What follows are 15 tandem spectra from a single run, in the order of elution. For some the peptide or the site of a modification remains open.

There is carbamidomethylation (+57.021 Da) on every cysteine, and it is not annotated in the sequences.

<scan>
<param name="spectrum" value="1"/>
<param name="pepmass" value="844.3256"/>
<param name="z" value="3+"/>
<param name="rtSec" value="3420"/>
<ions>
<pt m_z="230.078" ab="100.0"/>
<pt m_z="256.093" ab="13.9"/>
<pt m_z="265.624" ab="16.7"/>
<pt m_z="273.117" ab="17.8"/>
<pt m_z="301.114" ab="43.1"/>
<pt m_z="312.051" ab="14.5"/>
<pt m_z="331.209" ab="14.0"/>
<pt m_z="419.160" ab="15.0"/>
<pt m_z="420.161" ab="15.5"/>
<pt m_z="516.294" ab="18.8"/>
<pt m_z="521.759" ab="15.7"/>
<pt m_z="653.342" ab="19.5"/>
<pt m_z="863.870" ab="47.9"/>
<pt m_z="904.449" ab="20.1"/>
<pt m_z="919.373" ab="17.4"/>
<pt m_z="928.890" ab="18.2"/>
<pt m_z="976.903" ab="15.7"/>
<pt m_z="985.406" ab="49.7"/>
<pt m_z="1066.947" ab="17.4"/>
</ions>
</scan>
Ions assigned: {"230.078": "b3", "273.117": "a4", "301.114": "b4", "331.209": "y3", "516.294": "y5", "653.342": "y6", "863.870": "y16-98^2", "904.449": "y9", "985.406": "y18-98^2", "1066.947": "y19-98^2"}
Possible sequences:
  GGDAYNEDS(ph)DEEQHGGHHGQGVR, fairly confident, 90%
Calculated monoisotopic mass: 2529.9531 Da; Precursor mass error: +0.7 ppm; Protein match: DNaJ domain (Prokaryotic heat shock protein) (dnj-19, O16303); Protein positions: 413-435; Protein's organism: Caenorhabditis elegans

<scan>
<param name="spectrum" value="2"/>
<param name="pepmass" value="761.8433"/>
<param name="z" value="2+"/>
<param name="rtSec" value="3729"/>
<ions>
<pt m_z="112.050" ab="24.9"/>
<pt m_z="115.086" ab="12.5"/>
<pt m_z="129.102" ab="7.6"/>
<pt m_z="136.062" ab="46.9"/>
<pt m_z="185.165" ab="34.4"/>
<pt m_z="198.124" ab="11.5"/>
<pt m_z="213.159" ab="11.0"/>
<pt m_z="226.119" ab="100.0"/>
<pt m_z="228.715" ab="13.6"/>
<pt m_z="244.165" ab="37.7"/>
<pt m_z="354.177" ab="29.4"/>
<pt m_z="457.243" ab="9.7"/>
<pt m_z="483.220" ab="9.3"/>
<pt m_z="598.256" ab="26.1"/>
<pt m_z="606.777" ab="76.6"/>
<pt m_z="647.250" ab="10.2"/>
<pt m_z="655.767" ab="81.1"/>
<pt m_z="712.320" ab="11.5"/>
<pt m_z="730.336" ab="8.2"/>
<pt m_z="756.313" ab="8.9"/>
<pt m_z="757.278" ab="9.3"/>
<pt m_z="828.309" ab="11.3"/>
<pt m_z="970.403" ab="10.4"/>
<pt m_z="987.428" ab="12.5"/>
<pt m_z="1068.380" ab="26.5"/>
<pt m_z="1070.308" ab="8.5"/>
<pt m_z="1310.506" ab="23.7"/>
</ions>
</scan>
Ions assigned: {"129.102": "y1-18", "185.165": "a2", "198.124": "PQ-28 internal", "213.159": "b2", "226.119": "PQ internal", "244.165": "y2", "354.177": "PQQ internal", "457.243": "y5-98", "483.220": "PQQE internal", "606.777": "y12-98^2", "647.250": "y12-17^2", "655.767": "y12^2", "712.320": "y13^2", "730.336": "y8-98", "757.278": "y7", "828.309": "y8", "987.428": "y10-98", "1068.380": "y10-17", "1310.506": "y12"}
Possible sequences:
  VLPQQEASDSGS(ph)PK, leaning, 75%
  VLPQQEASDS(ph)GSPK, doubtful, 20%
These differ only in where the modification sits.
Protein match: Moesin/ezrin/radixin homolog 1 (frm-1, G5EEG8); Protein positions: 3775-3788; Protein's organism: Caenorhabditis elegans

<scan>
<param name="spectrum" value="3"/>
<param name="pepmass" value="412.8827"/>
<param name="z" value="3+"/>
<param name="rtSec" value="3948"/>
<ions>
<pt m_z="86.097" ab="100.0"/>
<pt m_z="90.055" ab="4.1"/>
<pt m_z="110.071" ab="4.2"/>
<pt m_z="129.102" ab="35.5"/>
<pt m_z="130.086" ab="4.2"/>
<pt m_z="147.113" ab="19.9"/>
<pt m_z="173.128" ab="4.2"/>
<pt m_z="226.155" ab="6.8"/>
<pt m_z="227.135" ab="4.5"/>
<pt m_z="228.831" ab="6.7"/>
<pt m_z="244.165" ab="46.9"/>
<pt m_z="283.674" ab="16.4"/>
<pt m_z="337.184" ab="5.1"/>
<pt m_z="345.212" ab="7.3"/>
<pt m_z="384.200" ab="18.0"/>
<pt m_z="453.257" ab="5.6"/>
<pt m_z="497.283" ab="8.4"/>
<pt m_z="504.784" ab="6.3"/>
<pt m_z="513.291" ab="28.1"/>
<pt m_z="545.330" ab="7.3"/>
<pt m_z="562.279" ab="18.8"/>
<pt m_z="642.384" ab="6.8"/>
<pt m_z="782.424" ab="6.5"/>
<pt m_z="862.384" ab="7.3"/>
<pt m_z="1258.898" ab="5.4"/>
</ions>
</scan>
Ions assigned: {"86.097": "immonium L/I", "129.102": "y1-18", "130.086": "y1-17", "147.113": "y1", "173.128": "a2", "226.155": "y2-18", "244.165": "y2", "345.212": "y3", "497.283": "b5-98", "513.291": "y10-98^2", "545.330": "y5", "562.279": "y10^2", "642.384": "y6"}
Possible sequences:
  LSRAS(ph)PSLTPK, fairly confident, 85%
  LS(ph)RASPSLTPK, doubtful, 10%
These differ only in where the modification sits.
Calculated monoisotopic mass: 1235.6275 Da; Precursor mass error: -1.0 ppm; Protein match: RAVE complex protein Rav1 C-terminal domain-containing protein (rbc-1, A0A4V0IKJ4); Protein positions: 2113-2123; Protein's organism: Caenorhabditis elegans

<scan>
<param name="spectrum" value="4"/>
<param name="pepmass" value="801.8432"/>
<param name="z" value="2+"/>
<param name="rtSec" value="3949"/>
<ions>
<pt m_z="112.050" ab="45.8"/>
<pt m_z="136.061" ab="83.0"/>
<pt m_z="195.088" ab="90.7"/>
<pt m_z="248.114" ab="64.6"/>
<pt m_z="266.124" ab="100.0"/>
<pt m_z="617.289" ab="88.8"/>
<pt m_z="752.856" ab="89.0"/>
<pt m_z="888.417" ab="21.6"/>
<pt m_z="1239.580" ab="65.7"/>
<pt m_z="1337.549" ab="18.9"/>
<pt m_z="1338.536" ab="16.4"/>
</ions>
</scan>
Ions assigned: {"195.088": "b2", "248.114": "b3-18", "266.124": "b3", "617.289": "y5", "752.856": "precursor-98^2", "888.417": "b9-98", "1239.580": "y11-98", "1337.549": "y11"}
Possible sequences:
  HGAPEEALT(ph)PDTER, tentative, 60%

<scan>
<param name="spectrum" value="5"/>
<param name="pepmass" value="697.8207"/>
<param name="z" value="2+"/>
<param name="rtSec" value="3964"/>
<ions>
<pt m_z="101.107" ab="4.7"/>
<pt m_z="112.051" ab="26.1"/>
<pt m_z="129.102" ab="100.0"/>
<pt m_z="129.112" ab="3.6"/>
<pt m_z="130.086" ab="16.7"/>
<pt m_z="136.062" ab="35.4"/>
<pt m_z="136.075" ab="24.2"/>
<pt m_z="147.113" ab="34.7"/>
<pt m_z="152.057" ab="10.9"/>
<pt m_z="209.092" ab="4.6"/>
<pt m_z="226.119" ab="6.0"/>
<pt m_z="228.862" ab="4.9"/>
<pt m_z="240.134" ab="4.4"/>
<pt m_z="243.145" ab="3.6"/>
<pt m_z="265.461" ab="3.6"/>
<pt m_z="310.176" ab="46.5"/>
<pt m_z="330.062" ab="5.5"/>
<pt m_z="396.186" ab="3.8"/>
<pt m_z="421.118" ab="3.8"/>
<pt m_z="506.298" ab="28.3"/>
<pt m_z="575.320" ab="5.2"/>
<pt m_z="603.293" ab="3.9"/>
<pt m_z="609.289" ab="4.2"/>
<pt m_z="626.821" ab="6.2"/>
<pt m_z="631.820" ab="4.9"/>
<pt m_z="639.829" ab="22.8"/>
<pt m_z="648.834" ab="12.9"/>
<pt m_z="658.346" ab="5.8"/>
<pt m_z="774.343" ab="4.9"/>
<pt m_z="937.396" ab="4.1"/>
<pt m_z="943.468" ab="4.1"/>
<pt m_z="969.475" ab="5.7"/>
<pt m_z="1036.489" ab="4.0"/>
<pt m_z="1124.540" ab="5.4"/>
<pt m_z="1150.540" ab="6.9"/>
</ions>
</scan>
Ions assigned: {"101.107": "a1", "129.102": "y1-18", "130.086": "y1-17", "136.075": "immonium Y", "147.113": "y1", "226.119": "b2-17", "243.145": "b2", "310.176": "y2", "396.186": "b7-98^2", "506.298": "y4", "575.320": "y5-98", "603.293": "b5-18", "648.834": "precursor-98^2", "774.343": "y6"}
Possible sequences:
  KNNTYTS(ph)PVYK, fairly confident, 95%
Calculated monoisotopic mass: 1393.6279 Da; Precursor mass error: -0.8 ppm; Protein match: RRM domain-containing protein (rbm-12, Q9U304); Protein positions: 87-97; Protein's organism: Caenorhabditis elegans

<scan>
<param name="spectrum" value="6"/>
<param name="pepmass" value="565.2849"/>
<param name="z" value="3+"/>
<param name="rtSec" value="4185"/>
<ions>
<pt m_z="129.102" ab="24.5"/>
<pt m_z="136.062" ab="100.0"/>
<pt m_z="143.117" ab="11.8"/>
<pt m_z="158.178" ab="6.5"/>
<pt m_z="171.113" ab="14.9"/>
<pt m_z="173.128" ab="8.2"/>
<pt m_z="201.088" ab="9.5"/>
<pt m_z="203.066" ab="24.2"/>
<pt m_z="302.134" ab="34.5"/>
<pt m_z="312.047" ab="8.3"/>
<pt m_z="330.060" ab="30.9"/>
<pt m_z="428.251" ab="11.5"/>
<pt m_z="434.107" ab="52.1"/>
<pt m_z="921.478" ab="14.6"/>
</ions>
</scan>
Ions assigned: {"129.102": "y1-18", "203.066": "b2", "302.134": "b3", "428.251": "y4-98", "921.478": "y8"}
Possible sequences:
  SDVAVAETPAVKT(ph)PTK, leaning, 75%
  SDVAVAETPAVKTPT(ph)K, doubtful, 10%
These differ only in where the modification sits.

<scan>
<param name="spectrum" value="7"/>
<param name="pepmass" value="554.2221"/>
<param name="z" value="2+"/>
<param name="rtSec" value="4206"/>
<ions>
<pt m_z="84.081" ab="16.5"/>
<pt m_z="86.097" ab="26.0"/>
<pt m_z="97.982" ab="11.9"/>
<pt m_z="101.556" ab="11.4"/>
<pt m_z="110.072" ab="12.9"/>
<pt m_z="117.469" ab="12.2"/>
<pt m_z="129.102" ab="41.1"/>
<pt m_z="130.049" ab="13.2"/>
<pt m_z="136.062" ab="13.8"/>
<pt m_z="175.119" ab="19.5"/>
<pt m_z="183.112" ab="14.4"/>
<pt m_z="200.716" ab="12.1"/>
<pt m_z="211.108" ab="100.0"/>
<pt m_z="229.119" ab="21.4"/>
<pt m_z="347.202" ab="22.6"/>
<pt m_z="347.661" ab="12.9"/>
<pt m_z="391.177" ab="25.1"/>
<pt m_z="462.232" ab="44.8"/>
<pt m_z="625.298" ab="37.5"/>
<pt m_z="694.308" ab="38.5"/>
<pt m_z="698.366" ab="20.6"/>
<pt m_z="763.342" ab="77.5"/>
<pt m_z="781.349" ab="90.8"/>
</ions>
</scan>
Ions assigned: {"130.049": "b1", "175.119": "y1", "211.108": "b2-18", "229.119": "b2", "347.202": "y3", "347.661": "y6-98^2", "391.177": "y7-98^2", "462.232": "y4", "625.298": "y5", "694.308": "y6-98", "781.349": "y7-98"}
Possible sequences:
  (ac)-SVSS(ph)YDTAR, fairly confident, 95%
Calculated monoisotopic mass: 1106.4281 Da; Precursor mass error: +1.4 ppm; Protein match: Amino acid transporter transmembrane domain-containing protein (slc-36.2, G4SQY7); Protein positions: 2-10; Protein's organism: Caenorhabditis elegans

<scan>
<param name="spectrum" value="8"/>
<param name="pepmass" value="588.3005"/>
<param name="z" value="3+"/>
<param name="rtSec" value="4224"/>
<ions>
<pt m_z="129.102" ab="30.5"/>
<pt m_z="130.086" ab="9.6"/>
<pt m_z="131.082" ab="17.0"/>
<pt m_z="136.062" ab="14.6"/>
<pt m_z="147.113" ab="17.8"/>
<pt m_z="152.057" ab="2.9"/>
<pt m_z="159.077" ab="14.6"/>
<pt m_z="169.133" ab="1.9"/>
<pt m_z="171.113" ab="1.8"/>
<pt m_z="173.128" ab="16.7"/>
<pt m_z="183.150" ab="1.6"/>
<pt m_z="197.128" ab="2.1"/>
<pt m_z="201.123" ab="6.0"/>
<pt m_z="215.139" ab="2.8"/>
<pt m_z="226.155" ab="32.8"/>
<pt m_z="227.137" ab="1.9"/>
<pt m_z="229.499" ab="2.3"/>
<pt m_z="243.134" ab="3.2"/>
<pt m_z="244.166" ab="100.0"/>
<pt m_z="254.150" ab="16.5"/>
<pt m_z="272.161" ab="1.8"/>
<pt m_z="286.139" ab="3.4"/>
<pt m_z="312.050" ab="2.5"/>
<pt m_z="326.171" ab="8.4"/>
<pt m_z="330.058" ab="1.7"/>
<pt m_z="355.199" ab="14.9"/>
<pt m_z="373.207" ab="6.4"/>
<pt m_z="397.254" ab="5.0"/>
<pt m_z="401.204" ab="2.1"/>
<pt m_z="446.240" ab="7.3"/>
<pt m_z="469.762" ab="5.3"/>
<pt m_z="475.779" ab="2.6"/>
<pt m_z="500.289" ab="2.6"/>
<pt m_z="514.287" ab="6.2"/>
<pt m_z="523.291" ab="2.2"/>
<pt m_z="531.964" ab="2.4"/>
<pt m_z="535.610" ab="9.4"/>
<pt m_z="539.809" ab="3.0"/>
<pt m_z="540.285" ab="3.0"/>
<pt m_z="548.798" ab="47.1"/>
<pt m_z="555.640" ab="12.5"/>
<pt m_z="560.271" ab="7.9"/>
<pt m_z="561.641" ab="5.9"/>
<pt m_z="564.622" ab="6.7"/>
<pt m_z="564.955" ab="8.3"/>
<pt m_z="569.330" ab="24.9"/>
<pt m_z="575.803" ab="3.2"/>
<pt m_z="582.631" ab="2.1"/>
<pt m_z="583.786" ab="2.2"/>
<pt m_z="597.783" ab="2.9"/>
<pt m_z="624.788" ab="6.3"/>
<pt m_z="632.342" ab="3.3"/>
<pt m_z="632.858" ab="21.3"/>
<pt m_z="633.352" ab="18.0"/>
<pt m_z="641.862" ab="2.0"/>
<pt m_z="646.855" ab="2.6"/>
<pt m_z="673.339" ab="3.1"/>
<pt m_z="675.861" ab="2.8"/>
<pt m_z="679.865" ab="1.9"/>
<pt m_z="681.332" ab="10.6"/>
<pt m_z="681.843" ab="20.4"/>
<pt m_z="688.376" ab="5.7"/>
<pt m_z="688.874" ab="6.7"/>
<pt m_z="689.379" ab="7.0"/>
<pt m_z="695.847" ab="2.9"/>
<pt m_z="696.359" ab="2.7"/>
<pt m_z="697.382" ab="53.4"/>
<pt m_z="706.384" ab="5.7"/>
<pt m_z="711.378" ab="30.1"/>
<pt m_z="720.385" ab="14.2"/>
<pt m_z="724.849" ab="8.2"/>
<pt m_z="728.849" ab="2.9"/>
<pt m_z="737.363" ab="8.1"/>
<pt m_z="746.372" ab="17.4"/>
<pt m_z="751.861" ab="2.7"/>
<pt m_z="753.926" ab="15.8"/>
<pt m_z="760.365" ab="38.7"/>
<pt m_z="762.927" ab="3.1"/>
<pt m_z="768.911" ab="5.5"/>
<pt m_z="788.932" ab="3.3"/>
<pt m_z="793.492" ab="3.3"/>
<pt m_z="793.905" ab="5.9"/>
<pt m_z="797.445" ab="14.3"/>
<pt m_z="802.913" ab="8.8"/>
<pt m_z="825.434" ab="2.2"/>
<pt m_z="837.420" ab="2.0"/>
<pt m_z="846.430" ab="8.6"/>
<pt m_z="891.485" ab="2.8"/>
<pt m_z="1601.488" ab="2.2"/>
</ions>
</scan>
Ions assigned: {"129.102": "y1-18", "130.086": "y1-17", "131.082": "a2", "147.113": "y1", "159.077": "b2", "169.133": "PV-28 internal", "173.128": "SI-28 internal", "197.128": "PV internal", "201.123": "SI internal", "215.139": "IE-28 internal", "226.155": "y2-18", "227.137": "y2-17", "243.134": "IE internal", "244.166": "y2", "254.150": "b3-18", "272.161": "b3", "326.171": "PVE internal", "355.199": "y3-18", "373.207": "y3", "401.204": "b4", "475.779": "y8-98^2", "514.287": "b9^2", "535.610": "y13^3", "548.798": "b10-98^2", "555.640": "precursor-98^3", "564.622": "y14^3", "564.955": "y14^3 isotope", "569.330": "y5", "582.631": "precursor-17^3", "597.783": "b10^2", "632.858": "y11-98^2", "646.855": "b12-98^2", "673.339": "y11-17^2", "681.843": "y11^2", "695.847": "b12^2", "697.382": "y12-98^2", "711.378": "b13-98^2", "737.363": "y12-18^2", "746.372": "y12^2", "751.861": "b13-17^2", "753.926": "y13-98^2", "760.365": "b13^2", "793.905": "y13-18^2", "797.445": "y14-98^2", "802.913": "y13^2", "837.420": "y14-18^2", "846.430": "y14^2"}
Possible sequences:
  ASIESLNRRS(ph)PVEPK, confident, 99%
Calculated monoisotopic mass: 1761.8775 Da; Precursor mass error: +1.3 ppm; Protein match: AO13 ankyrin (unc-44, Q17343); Protein positions: 6063-6077; Protein's organism: Caenorhabditis elegans

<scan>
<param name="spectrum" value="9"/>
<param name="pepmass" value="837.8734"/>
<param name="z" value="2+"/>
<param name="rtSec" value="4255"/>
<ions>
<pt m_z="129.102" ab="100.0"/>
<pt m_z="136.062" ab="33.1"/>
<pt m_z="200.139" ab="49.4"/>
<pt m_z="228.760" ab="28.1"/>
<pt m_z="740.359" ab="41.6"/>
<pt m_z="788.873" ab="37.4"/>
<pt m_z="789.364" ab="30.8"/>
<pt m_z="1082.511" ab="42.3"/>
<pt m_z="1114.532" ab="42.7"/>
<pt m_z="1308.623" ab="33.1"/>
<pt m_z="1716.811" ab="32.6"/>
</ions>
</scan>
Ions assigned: {"200.139": "b2", "788.873": "precursor-98^2", "1082.511": "y10", "1308.623": "y12"}
Possible sequences:
  AKS(ph)PEPTSSYSLDGR, tentative, 60%

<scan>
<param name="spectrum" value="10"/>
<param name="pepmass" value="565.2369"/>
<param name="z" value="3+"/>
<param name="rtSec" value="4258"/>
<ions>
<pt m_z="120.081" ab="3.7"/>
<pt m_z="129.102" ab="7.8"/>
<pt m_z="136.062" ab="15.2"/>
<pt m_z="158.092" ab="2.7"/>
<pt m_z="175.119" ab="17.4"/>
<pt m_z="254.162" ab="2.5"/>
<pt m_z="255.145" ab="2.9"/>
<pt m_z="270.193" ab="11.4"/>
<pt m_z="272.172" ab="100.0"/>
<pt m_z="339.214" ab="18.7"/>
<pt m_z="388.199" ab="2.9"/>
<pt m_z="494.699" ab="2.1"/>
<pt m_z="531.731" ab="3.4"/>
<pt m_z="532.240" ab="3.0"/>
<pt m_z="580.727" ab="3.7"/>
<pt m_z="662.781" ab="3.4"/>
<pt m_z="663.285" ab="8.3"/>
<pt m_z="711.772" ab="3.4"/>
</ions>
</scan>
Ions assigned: {"120.081": "immonium F", "158.092": "y1-17", "175.119": "y1", "254.162": "y2-18", "255.145": "y2-17", "270.193": "b2", "272.172": "y2", "339.214": "b3-98", "388.199": "b7-98^2", "494.699": "b8^2", "531.731": "b10-98^2", "580.727": "b10^2", "662.781": "b12-98^2", "711.772": "b12^2"}
Possible sequences:
  RLS(ph)PSHDDGDFDPR, fairly confident, 85%
  RLSPS(ph)HDDGDFDPR, doubtful, 10%
These differ only in where the modification sits.
Calculated monoisotopic mass: 1692.6893 Da; Precursor mass error: -0.3 ppm; Protein match: C3H1-type domain-containing protein (CELE_T26A8.4, Q22805); Protein positions: 127-140; Protein's organism: Caenorhabditis elegans

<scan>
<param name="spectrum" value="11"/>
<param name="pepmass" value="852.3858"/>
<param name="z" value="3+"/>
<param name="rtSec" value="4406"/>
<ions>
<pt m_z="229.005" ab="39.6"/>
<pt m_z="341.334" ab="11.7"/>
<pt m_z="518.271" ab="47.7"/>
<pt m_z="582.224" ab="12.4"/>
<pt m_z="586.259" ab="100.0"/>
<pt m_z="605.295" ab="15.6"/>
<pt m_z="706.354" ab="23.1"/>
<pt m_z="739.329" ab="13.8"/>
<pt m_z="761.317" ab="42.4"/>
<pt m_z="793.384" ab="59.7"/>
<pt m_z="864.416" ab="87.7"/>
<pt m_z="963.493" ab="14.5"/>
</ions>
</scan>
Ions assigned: {"518.271": "y5", "586.259": "b5", "605.295": "y6", "706.354": "y7", "761.317": "b14^2", "793.384": "y8", "864.416": "y9", "963.493": "y10"}
Possible sequences:
  RAENDPPTS(ph)TTEAAAVASTSGTQGR, doubtful, 30%
  RAENDPPT(ph)STTEAAAVASTSGTQGR, doubtful, 20%
  RAENDPPTSTT(ph)EAAAVASTSGTQGR, doubtful, 20%
  RAENDPPTST(ph)TEAAAVASTSGTQGR, doubtful, 20%
These differ only in where the modification sits.
Protein match: Piezo-type mechanosensitive ion channel component 1 (pezo-1, A0A061ACU2); Protein positions: 775-799; Protein's organism: Caenorhabditis elegans

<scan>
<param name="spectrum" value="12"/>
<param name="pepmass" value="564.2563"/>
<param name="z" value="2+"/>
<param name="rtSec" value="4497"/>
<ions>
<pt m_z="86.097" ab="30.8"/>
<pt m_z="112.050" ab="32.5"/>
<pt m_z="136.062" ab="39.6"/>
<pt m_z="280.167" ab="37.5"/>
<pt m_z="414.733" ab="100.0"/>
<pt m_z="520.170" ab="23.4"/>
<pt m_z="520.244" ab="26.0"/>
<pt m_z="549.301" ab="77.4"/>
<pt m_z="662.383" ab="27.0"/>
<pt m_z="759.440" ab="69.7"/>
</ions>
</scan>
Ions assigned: {"86.097": "immonium L/I", "414.733": "y8-98^2", "549.301": "y5", "662.383": "y6", "759.440": "y7"}
Possible sequences:
  SNS(ph)PLSSSLR, fairly confident, 85%
Calculated monoisotopic mass: 1126.5020 Da; Precursor mass error: -3.5 ppm; Protein match: PWWP domain-containing protein (C06A5.3, Q5TYK5); Protein positions: 465-474; Protein's organism: Caenorhabditis elegans

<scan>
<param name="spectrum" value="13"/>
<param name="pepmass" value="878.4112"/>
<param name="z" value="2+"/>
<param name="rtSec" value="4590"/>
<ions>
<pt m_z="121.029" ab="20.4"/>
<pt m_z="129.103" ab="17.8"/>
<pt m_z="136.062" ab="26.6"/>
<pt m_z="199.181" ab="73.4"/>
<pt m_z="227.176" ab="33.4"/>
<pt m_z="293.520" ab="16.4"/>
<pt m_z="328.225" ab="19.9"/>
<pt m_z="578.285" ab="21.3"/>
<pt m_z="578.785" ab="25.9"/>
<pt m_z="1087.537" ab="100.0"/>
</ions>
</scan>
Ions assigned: {"129.103": "y1-18", "199.181": "a2", "227.176": "b2", "328.225": "b3", "578.285": "y5", "578.785": "y11-98^2", "1087.537": "y10"}
Possible sequences:
  ILTSSS(ph)PLGNQSDTQK, leaning, 65%
  ILTS(ph)SSPLGNQSDTQK, doubtful, 10%
  ILTSS(ph)SPLGNQSDTQK, doubtful, 10%
These differ only in where the modification sits.
Protein match: Kinesin motor domain-containing protein (CELE_T28C6.7, X5M5W2); Protein positions: 1026-1041; Protein's organism: Caenorhabditis elegans

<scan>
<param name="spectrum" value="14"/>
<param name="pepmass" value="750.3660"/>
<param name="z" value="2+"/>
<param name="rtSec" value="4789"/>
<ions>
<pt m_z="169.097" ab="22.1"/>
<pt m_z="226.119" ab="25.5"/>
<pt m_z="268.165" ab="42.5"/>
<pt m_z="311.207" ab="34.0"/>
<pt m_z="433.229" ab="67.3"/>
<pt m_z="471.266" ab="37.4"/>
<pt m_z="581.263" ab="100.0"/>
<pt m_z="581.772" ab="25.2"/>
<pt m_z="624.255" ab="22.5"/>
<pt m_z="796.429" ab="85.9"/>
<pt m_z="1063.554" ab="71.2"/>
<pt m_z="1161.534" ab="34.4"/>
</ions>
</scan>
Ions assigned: {"169.097": "PA internal", "226.119": "QP internal", "268.165": "b3", "433.229": "y8-98^2", "471.266": "y4", "581.263": "y10^2", "796.429": "y7", "1063.554": "y10-98", "1161.534": "y10"}
Possible sequences:
  LGPAPTS(ph)PIDAQPR, fairly confident, 85%
  LGPAPT(ph)SPIDAQPR, doubtful, 5%
These differ only in where the modification sits.
Calculated monoisotopic mass: 1498.7181 Da; Precursor mass error: -0.4 ppm; Protein match: Expressed conserved protein (CELE_M01H9.3, Q95ZL3); Protein positions: 57-70; Protein's organism: Caenorhabditis elegans

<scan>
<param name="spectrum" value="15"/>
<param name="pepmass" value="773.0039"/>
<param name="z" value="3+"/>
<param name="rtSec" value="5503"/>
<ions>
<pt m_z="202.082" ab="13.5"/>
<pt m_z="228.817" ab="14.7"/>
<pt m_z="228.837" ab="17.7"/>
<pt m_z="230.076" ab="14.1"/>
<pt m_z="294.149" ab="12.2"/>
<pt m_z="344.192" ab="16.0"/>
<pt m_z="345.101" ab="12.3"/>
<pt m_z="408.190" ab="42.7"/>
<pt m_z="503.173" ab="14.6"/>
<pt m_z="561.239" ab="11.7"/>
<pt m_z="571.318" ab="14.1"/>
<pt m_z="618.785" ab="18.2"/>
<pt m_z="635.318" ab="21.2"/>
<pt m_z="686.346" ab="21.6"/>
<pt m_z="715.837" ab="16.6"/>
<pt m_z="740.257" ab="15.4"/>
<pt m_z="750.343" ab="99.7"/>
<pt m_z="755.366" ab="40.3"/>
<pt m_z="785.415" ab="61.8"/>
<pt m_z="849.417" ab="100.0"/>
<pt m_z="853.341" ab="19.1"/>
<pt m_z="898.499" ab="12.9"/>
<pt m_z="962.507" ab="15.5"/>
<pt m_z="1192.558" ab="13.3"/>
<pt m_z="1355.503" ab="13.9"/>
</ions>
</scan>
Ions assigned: {"202.082": "SN internal", "230.076": "ND internal", "294.149": "y2", "344.192": "y4-64", "345.101": "NDD internal", "408.190": "y4", "571.318": "y6-64", "635.318": "y6", "686.346": "y7-64", "740.257": "b6", "750.343": "y7", "755.366": "b7-98", "785.415": "y8-64", "849.417": "y8", "853.341": "b7", "898.499": "y9-64", "962.507": "y9", "1192.558": "y11", "1355.503": "b12"}
Possible sequences:
  SKS(ph)DQNLASNDDIVDNLGGM(ox)K, tentative, 60%
  S(ph)KSDQNLASNDDIVDNLGGM(ox)K, doubtful, 30%
These differ only in where the modification sits.
Protein match: Kinesin-like protein unc-104 (unc-104, P23678); Protein positions: 1414-1434; Protein's organism: Caenorhabditis elegans

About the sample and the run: The biological source of the sample is Caenorhabditis elegans. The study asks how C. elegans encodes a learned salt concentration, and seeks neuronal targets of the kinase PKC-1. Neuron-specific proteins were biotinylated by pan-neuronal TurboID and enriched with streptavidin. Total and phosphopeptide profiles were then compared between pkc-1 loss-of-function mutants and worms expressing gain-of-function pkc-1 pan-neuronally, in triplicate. Sample details: material: whole animals, neuronal proteins labelled by TurboID; genotype: pkc-1(nj3) loss of function; pan-neuronal TurboID; time: young adult; extract: streptavidin-enriched proteins, phosphopeptides. Proteins were digested with trypsin. MS/MS on Q Exactive HF, fragmentation by HCD.